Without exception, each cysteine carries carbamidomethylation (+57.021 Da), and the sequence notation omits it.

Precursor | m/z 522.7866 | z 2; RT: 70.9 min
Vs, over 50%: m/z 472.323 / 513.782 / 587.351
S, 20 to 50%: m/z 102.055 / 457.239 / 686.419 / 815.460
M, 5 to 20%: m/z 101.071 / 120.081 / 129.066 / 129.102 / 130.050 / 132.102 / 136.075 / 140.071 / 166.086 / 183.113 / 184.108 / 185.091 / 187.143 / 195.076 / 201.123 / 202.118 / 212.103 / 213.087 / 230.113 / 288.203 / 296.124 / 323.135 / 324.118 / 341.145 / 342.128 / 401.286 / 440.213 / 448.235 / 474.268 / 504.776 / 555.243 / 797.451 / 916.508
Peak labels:
132.102: y1
288.203: y2
401.286: y3
472.323: y4
587.351: y5
686.419: y6
815.460: y7
916.508: y8
230.113: b2
457.239: b8++
797.451: y7-H2O
212.103: b2-H2O
213.087: b2-NH3
341.145: b3-H2O
342.128: b3-NH3
440.213: b4-H2O
555.243: b5-H2O
448.235: b8-H2O++
101.071: a1
202.118: a2
513.782: precursor-H2O++
102.055: immonium E
Candidate: QTEVDALRL
Probability correct: 0.99
Elemental formula: C44H77N13O16
Mass error: -2.4 ppm
Share of listed intensity explained: 73%
Backbone bonds with an ion: 8 of 8
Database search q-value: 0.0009

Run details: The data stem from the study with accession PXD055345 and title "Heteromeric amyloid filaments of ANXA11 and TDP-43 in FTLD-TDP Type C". The origin of the sample is Homo sapiens. The sample: material: prefrontal cortex, sarkosyl-insoluble filament extract; clinical group: FTLD-TDP type C; extract: sarkosyl-insoluble, chymotrypsin digest; fraction: 1. The protease used was chymotrypsin. Measured on Q Exactive Plus (HCD).